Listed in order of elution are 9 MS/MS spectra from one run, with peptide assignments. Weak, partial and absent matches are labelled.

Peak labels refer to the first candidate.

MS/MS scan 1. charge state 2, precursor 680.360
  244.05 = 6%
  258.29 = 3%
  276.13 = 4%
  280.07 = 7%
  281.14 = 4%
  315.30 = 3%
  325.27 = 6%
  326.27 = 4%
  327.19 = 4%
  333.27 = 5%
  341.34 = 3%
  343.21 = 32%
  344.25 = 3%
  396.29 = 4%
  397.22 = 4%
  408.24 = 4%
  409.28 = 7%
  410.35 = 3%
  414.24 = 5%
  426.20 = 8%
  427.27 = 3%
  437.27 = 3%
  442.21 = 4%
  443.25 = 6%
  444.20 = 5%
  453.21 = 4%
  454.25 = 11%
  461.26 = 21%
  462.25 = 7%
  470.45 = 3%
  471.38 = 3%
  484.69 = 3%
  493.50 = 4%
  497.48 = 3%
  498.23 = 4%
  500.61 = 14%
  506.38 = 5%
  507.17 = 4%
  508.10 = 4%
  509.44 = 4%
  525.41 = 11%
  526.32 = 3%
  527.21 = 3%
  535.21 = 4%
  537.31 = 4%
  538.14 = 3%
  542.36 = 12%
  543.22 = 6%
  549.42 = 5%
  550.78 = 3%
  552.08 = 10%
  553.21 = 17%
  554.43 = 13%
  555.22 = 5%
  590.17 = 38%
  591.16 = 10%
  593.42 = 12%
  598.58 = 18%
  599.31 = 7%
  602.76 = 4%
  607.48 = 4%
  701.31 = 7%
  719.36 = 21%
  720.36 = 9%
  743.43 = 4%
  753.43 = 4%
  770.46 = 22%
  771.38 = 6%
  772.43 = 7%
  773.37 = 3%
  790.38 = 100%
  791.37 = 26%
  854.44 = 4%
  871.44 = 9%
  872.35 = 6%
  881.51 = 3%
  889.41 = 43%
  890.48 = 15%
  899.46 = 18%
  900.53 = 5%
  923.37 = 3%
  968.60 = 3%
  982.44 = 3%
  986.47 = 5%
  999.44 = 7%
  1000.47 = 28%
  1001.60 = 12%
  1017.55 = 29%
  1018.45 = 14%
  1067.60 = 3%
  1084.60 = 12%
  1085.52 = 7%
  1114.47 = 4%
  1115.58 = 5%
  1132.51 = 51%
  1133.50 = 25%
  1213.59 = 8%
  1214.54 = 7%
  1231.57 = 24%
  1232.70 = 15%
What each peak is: 276.13 y2; 325.27 b3-H2O; 343.21 b3; 453.21 b4-H2O; 454.25 b4-NH3; 461.26 y3; 462.25 y3 13C; 471.38 b4; 542.36 a5; 553.21 b5-NH3; 590.17 y4; 591.16 y4 13C; 701.31 y5-H2O; 719.36 y5; 720.36 y5 13C; 753.43 b7-NH3; 770.46 b7; 771.38 b7 13C; 772.43 y6-H2O; 790.38 y6; 791.37 y6 13C; 871.44 y7-H2O or a8; 881.51 b8-H2O; 889.41 y7; 890.48 y7 13C; 899.46 b8; 900.53 b8 13C; 999.44 y8-H2O; 1000.47 y8-NH3; 1001.60 y8-NH3 13C; 1017.55 y8; 1018.45 y8 13C; 1067.60 b9-NH3; 1084.60 b9; 1085.52 b9 13C; 1114.47 y9-H2O; 1115.58 y9-NH3; 1132.51 y9; 1133.50 y9 13C; 1213.59 b10; 1231.57 y10; 1232.70 y10 13C
Candidates:
- KVDQVAEEK(+57.02)EK, probability 0.75

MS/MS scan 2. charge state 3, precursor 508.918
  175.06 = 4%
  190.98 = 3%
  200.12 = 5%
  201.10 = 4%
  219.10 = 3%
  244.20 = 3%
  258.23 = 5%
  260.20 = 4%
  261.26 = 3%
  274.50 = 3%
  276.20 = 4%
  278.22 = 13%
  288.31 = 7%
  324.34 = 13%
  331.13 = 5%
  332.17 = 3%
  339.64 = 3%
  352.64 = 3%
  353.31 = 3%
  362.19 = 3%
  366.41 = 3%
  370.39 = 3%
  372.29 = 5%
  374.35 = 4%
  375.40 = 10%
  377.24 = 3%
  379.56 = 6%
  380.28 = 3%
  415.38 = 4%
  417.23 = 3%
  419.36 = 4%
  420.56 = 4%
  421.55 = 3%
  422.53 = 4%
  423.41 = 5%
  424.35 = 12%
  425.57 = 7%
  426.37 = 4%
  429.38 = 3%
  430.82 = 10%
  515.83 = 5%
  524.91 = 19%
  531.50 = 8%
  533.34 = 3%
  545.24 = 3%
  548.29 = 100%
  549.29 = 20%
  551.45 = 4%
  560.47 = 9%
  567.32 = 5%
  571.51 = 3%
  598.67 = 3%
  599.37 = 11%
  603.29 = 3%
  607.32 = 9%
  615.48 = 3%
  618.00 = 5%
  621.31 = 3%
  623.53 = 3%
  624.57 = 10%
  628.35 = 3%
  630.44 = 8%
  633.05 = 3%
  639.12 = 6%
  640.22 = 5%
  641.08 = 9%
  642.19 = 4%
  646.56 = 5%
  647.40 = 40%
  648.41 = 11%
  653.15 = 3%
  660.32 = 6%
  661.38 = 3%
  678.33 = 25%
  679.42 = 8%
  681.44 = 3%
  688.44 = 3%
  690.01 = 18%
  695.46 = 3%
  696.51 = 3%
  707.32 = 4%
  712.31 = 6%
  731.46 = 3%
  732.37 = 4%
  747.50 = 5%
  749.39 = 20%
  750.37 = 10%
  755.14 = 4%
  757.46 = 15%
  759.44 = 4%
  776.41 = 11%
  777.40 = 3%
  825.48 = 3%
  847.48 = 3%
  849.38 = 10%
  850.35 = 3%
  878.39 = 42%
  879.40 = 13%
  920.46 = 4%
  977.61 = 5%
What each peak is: 278.22 y2; 324.34 y6^2+; 375.40 b7^2+; 424.35 y8^2+; 430.82 b8-H2O^2+; 524.91 b10^2+; 533.34 y10^2+; 548.29 y5; 549.29 y5 13C; 560.47 b11^2+; 607.32 b5; 624.57 b12^2+; 630.44 y6-NH3; 647.40 y6; 660.32 b6-H2O; 678.33 b6; 679.42 b6 13C; 690.01 b13^2+ or y13-H2O^2+; 749.39 b7; 750.37 b7 13C; 776.41 y7; 777.40 y7 13C; 847.48 y8; 878.39 b8; 879.40 b8 13C
Candidates:
- KTN(+0.98)DFAAEVAAQMK, probability 0.95

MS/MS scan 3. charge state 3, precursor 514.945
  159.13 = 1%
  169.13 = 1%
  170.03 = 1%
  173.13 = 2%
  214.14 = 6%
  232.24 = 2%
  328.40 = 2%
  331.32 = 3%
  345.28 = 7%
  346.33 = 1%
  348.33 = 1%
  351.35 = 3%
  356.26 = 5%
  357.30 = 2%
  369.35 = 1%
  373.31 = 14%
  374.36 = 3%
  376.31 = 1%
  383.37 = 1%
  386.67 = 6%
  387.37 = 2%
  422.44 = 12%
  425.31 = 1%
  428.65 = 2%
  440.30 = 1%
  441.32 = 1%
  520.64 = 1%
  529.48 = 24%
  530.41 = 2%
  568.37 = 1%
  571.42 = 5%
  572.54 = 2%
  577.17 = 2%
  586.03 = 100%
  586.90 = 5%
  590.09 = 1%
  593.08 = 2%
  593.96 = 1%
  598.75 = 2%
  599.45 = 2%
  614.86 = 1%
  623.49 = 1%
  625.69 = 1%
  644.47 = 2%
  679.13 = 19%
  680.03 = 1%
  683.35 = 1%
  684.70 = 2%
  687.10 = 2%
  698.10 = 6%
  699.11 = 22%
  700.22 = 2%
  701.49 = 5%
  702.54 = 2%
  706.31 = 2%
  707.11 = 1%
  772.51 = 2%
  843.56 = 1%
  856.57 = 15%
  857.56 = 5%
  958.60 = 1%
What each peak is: 214.14 y2-H2O; 331.32 y3; 345.28 a2; 351.35 y6^2+; 373.31 b2; 374.36 b2 13C; 422.44 y8^2+; 529.48 y10^2+; 586.03 y11^2+; 679.13 y12^2+; 701.49 y6; 702.54 y6 13C
Candidates:
- WWIVDAAGQK(+57.02)VGR, probability 0.70

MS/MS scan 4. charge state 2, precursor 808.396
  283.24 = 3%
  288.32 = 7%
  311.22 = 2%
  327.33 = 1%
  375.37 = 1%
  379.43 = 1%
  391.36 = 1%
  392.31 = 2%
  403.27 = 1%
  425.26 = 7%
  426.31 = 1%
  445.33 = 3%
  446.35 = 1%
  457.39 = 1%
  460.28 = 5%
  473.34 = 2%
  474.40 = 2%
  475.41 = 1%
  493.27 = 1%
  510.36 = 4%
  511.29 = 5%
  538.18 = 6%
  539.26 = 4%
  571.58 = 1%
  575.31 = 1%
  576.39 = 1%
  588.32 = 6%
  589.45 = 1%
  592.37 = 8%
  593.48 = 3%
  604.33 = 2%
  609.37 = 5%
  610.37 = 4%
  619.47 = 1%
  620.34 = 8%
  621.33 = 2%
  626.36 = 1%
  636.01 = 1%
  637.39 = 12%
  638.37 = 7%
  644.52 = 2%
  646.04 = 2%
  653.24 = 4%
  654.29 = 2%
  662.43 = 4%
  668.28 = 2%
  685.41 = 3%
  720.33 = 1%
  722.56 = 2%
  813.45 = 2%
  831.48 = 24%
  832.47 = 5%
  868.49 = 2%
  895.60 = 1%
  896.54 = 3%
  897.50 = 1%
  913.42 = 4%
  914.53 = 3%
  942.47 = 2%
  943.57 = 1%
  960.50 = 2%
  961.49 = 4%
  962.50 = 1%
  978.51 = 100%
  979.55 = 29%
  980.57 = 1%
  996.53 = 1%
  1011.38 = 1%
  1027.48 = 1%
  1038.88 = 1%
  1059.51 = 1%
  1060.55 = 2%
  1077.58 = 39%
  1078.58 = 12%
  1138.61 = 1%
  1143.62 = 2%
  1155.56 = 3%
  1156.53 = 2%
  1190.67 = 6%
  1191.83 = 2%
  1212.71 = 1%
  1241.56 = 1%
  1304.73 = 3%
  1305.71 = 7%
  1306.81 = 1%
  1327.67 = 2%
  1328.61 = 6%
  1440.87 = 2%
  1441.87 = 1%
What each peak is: 283.24 a2; 288.32 y2; 311.22 b2; 425.26 b3; 426.31 b3 13C; 460.28 y4; 510.36 a4; 538.18 b4; 588.32 y5; 589.45 y5 13C; 609.37 a5; 620.34 b5-NH3; 621.33 b5-NH3 13C; 637.39 b5; 685.41 y6-NH3; 831.48 y7; 832.47 y7 13C; 896.54 b7-NH3; 897.50 b7-NH3 13C; 913.42 b7; 914.53 b7 13C; 961.49 y8-NH3; 962.50 y8-NH3 13C; 978.51 y8; 979.55 y8 13C; 1077.58 y9; 1078.58 y9 13C; 1155.56 b9; 1156.53 b9 13C; 1190.67 y10; 1191.83 y10 13C; 1304.73 y11; 1327.67 b11
Candidates:
- FYNLVFENQGDLR at M+1, probability 0.80
- FYN(+0.98)LVFENQGDLR, probability 0.10

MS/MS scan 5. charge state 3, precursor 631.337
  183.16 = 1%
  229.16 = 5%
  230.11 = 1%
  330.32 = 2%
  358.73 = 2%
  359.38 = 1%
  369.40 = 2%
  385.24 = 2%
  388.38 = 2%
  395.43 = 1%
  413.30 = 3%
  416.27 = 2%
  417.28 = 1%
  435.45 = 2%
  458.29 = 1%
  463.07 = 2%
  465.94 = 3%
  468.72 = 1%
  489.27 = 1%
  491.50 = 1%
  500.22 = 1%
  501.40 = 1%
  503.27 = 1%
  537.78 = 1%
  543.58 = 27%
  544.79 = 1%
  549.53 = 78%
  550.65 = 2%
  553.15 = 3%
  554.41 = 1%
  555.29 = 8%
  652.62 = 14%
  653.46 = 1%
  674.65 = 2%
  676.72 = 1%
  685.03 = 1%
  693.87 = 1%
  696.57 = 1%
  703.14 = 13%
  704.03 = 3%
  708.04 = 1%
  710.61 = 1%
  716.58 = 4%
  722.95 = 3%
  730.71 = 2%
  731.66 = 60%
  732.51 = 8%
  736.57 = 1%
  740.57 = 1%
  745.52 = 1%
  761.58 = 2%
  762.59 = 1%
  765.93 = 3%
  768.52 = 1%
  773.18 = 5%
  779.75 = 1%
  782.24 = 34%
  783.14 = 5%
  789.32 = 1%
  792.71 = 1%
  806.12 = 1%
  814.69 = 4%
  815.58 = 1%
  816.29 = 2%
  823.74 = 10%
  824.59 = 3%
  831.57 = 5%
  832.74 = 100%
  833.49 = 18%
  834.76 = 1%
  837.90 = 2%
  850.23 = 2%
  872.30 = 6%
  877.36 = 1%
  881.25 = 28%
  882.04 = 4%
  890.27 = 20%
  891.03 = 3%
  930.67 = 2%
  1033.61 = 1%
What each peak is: 229.16 b2; 413.30 b4-H2O; 435.45 y3; 465.94 y7^2+; 549.53 y14-H2O^3+; 652.62 y10^2+; 703.14 y11^2+; 716.58 y5; 731.66 y12^2+; 773.18 y13-H2O^2+; 782.24 y13^2+; 823.74 y14-H2O^2+; 832.74 y14^2+; 881.25 y15-H2O^2+; 890.27 y15^2+
Candidates:
- LDTTGTFILVDH(+57.02)SIFR, probability 0.70

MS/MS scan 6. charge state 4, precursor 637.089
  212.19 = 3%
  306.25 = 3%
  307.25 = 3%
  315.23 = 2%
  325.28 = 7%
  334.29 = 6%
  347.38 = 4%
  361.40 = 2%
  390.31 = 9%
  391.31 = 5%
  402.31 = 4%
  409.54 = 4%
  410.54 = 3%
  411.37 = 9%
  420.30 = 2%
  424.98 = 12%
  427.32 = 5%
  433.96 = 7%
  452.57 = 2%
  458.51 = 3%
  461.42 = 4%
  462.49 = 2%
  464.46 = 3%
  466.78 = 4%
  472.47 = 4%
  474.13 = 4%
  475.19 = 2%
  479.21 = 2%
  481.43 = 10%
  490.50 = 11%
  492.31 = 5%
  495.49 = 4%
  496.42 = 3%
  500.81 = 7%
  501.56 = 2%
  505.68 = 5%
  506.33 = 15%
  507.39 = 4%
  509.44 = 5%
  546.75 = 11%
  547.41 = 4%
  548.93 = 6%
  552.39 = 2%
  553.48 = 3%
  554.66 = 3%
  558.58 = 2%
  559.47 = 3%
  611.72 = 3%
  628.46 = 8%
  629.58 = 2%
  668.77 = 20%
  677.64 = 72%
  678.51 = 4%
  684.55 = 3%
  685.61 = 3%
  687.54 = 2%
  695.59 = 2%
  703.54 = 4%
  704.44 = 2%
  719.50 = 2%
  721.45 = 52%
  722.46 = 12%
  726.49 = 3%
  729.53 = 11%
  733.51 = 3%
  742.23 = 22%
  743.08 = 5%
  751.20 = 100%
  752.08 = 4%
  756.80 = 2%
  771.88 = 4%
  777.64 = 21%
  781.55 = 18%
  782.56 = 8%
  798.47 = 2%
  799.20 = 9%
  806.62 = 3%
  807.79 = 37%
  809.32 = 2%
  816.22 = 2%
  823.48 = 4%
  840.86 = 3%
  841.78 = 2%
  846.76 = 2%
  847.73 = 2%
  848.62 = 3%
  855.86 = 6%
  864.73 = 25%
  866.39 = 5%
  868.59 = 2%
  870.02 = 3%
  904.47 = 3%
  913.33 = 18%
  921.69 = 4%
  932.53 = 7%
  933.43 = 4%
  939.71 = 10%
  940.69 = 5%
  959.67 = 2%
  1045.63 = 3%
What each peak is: 402.31 y4; 490.50 y9^2+ or b4-NH3; 546.75 y10^2+; 628.46 y6; 629.58 y6 13C; 677.64 y12^2+; 721.45 b6; 722.46 b6 13C; 729.53 y7; 742.23 y13-H2O^2+; 751.20 y13^2+; 777.64 y20^3+; 807.79 y14^2+; 864.73 y15^2+; 913.33 y16^2+; 932.53 b8; 933.43 b8 13C; 1045.63 b9
Candidates:
- SQKYDVPNLFNFLLHTPEGGLR, probability 0.99

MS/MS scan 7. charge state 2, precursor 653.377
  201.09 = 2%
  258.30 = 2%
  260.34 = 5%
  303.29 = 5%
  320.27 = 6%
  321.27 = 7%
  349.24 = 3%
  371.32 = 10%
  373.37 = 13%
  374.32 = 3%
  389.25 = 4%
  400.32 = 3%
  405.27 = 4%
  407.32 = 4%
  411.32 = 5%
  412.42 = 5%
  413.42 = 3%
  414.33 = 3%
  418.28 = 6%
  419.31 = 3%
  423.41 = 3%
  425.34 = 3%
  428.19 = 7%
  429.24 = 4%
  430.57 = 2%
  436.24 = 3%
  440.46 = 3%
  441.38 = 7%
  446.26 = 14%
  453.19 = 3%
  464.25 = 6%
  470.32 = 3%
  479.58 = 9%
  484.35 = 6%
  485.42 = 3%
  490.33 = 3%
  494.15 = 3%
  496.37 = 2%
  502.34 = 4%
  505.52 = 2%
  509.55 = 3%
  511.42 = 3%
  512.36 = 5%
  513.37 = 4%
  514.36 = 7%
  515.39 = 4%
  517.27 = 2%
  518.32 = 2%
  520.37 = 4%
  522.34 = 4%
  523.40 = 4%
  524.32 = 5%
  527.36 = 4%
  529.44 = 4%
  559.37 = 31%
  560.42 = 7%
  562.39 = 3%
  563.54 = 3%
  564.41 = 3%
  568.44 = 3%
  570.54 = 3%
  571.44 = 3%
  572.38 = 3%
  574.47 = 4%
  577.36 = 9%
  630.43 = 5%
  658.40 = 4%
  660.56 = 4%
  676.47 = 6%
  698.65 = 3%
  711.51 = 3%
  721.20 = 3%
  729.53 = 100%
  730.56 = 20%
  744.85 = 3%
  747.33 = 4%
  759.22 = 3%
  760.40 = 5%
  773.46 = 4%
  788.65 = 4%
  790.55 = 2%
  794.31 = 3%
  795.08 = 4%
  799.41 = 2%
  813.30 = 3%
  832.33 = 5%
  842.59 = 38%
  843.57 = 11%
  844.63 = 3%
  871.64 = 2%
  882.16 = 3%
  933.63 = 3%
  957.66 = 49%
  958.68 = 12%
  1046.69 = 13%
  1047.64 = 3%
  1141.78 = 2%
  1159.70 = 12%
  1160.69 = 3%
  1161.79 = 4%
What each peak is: 260.34 y2; 321.27 a4; 349.24 b4; 373.37 y3; 374.32 y3 13C; 436.24 a5; 446.26 b5-H2O; 464.25 b5; 479.58 y8^2+; 559.37 y4; 560.42 y4 13C; 577.36 b6; 630.43 y5; 658.40 b7-H2O; 676.47 b7; 729.53 y6; 730.56 y6 13C; 842.59 y7; 843.57 y7 13C; 933.63 b9; 957.66 y8; 958.68 y8 13C; 1046.69 b10; 1047.64 b10 13C; 1141.78 b11-H2O; 1159.70 b11; 1160.69 b11 13C; 1161.79 y10
Candidates:
- GSGFDIVAK(+58.01)ILK, probability 0.75

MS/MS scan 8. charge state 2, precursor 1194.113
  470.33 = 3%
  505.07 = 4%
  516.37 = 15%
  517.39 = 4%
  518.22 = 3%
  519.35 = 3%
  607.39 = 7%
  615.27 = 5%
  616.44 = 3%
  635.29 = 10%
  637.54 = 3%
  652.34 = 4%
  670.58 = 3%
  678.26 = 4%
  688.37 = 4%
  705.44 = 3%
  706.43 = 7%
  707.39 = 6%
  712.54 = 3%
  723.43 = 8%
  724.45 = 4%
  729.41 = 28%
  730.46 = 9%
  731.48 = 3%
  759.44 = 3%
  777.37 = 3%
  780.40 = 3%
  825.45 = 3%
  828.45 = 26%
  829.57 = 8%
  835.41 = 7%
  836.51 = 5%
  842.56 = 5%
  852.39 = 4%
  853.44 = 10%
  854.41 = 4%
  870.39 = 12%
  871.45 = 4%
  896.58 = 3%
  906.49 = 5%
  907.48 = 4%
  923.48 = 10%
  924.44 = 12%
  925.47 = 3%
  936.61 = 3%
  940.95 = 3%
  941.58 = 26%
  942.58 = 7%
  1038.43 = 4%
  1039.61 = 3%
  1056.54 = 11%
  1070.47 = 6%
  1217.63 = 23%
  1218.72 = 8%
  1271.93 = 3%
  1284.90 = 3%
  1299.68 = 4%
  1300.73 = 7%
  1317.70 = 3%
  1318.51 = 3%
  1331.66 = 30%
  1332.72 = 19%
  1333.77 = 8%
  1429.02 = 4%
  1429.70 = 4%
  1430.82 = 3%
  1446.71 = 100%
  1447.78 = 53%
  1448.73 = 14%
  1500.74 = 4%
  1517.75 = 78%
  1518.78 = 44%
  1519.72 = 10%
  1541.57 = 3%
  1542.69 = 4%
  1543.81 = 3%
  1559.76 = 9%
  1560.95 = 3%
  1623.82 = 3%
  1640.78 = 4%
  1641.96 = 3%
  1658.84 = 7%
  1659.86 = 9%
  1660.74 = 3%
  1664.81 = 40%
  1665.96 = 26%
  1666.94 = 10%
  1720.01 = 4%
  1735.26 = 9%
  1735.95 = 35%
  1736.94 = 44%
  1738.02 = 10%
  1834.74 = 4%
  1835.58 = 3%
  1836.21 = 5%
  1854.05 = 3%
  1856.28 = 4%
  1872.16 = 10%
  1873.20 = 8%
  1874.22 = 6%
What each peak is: 516.37 y5; 517.39 y5 13C; 615.27 y6; 635.29 b6-NH3; 652.34 b6; 705.44 b7-H2O; 706.43 b7-NH3; 723.43 b7; 724.45 b7 13C; 729.41 y7; 730.46 y7 13C; 759.44 y14^2+; 828.45 y8; 829.57 y8 13C; 852.39 b8-H2O; 853.44 b8-NH3; 854.41 b8-NH3 13C; 870.39 b8; 871.45 b8 13C; 923.48 b9-H2O or y9-H2O; 924.44 b9-NH3; 925.47 b9-NH3 13C; 941.58 y9; 942.58 y9 13C; 1038.43 b10-H2O; 1039.61 b10-H2O 13C; 1056.54 b10; 1070.47 y10; 1217.63 y11; 1218.72 y11 13C; 1317.70 b12; 1318.51 b12 13C; 1331.66 y12; 1332.72 y12 13C; 1446.71 y13; 1447.78 y13 13C; 1500.74 y14-NH3; 1517.75 y14; 1518.78 y14 13C; 1542.69 b14-NH3; 1543.81 b14-NH3 13C; 1559.76 b14; 1560.95 b14 13C; 1640.78 b15-H2O; 1641.96 b15-H2O 13C; 1658.84 b15; 1659.86 b15 13C; 1664.81 y15; 1665.96 y15 13C; 1735.95 y16; 1736.94 y16 13C
Candidates:
- FGFSNVAFAN(+0.98)NFEIVNVGQLAK, probability 0.65

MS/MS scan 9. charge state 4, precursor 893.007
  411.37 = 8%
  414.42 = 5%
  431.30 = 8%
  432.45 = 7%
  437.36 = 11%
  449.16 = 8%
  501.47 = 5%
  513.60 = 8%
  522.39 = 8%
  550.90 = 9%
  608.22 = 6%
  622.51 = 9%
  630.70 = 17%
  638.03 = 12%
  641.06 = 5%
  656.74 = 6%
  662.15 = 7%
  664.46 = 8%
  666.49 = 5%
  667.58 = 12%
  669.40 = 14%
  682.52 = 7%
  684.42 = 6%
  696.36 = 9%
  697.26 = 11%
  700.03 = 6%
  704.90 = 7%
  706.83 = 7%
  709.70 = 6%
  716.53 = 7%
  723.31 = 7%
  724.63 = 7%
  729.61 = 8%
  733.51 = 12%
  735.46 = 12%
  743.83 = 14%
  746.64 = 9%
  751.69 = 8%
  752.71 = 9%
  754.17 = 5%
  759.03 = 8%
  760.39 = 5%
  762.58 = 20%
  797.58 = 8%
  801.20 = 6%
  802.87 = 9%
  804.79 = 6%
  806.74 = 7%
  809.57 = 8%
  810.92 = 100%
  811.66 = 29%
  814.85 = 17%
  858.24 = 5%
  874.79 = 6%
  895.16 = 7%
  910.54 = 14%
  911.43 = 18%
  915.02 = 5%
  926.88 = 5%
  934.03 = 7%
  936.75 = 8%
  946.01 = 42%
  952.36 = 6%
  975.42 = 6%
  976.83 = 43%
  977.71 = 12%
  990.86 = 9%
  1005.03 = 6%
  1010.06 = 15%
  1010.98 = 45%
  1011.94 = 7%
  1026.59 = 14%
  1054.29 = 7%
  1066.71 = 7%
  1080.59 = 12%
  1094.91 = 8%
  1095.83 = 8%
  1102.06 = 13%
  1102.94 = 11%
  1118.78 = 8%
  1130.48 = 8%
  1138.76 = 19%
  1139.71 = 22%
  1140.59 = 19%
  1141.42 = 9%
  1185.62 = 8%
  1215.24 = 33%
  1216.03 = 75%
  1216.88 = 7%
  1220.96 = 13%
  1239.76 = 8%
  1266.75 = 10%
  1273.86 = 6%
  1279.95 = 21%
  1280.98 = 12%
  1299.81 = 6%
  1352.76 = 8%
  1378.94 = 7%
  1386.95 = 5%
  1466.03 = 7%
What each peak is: 513.60 y4; 666.49 b6-H2O; 684.42 b6; 735.46 y20^3+; 746.64 y6-NH3; 797.58 b7; 810.92 y22^3+; 910.54 b8; 946.01 y17^2+; 1010.06 y18^2+; 1066.71 y19^2+; 1138.76 b10; 1215.24 y22^2+; 1279.95 y23^2+
Candidates:
- IGEREVLIVEPEALELLAQEALSDVSHLLRPK at M+2, probability 0.75

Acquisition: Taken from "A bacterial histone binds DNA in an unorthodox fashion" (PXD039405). Experimental condition: organism: Bdellovibrio bacteriovorus; material: cells; extract: sucrose gradient top fraction (soluble cytosolic proteins); method: LTQ Orbitrap Velos, CID, 120 min stepped gradient. Proteins were cut into peptides with trypsin. The peptide ions were fragmented by CID. Expect fragment mass errors of up to 0.5 m/z.